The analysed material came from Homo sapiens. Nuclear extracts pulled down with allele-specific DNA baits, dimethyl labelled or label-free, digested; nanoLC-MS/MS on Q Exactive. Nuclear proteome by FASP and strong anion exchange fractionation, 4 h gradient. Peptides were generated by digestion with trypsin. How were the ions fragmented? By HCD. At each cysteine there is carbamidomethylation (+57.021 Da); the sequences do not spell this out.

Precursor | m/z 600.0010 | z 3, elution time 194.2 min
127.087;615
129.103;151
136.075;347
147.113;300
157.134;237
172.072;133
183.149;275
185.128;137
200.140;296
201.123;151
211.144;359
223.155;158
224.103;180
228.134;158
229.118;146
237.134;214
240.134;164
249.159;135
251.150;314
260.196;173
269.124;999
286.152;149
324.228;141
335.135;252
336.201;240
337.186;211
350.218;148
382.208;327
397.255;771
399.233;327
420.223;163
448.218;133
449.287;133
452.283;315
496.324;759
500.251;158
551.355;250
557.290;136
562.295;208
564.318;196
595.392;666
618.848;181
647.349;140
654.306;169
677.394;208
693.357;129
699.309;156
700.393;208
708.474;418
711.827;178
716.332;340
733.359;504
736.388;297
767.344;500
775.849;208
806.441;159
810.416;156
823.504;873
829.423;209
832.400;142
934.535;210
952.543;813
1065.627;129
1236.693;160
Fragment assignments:
- b2-NH3, 269.124
- y7, 823.504
- y8, 952.543
- y3, 397.255
- y4, 496.324
- y5, 595.392
- b6, 733.359
- y6, 708.474
- immonium Y, 136.075
- b6-NH3, 716.332
- b3-NH3, 382.208
- b3, 399.233
- HI internal, 251.150
- y1, 147.113
- NI-CO internal, 200.140
- YGN internal, 335.135
- VVH internal, 336.201
- VH internal, 237.134
- y8-H2O, 934.535
- b7-NH3, 829.423
- b4, 562.295
- y11(2+), 618.848
- y2, 260.196
- y11, 1236.693
- HI-CO internal, 223.155
- NI internal, 228.134
- DL-CO internal, 201.123
- y1-H2O, 129.103
- b2, 286.152
- VHI internal, 350.218
- DL internal, 229.118
- NIYG internal, 448.218
- LVVH internal, 449.287
- GN internal, 172.072
- y9, 1065.627
Proposed sequence: [Carbamyl]-KNIYGNIEDLVVHIK, 99%
Formula: C81H132N22O24
Calculated monoisotopic mass: 1796.9785 Da
Error: +1.5 ppm
Matched intensity: 64%
Source protein: Alkyldihydroxyacetonephosphate synthase, peroxisomal (AGPS, O00116)
Location: 323-337